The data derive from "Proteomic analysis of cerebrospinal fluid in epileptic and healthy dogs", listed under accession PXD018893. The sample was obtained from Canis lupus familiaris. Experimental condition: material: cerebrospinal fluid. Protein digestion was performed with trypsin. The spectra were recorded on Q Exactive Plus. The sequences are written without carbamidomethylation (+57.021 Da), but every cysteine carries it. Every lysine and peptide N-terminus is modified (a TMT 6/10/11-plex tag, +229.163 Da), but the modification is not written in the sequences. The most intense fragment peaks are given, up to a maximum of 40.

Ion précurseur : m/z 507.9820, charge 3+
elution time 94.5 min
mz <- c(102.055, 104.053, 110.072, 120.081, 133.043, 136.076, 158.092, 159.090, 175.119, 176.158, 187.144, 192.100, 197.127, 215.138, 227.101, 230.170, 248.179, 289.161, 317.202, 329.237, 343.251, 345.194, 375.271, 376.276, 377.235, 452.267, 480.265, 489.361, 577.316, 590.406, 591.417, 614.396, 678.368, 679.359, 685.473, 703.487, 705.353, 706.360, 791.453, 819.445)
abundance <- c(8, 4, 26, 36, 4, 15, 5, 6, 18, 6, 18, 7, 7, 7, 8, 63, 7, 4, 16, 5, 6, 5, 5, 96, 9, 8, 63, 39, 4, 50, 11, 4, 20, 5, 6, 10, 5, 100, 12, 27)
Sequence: SYPEILTLK - confident, 99%
Formula: C66[13C]8H122N12[15N]2O19; Calculated monoisotopic mass: 1520.9220 Da; Mass error: +1.4 ppm; Protein's organism: Canis lupus
Assigned peaks:
102.055 → imm. E
136.076 → imm. Y
187.144 → int. LT-CO
197.127 → int. LT-H2O
215.138 → int. LT
227.101 → int. PE
230.170 → cleaved tag
317.202 → b1+
376.276 → y1+
452.267 → a2+
480.265 → b2+
489.361 → y2+
577.316 → b3+
590.406 → y3+
678.368 → a4+
703.487 → y4+
706.360 → b4+
791.453 → a5+
819.445 → b5+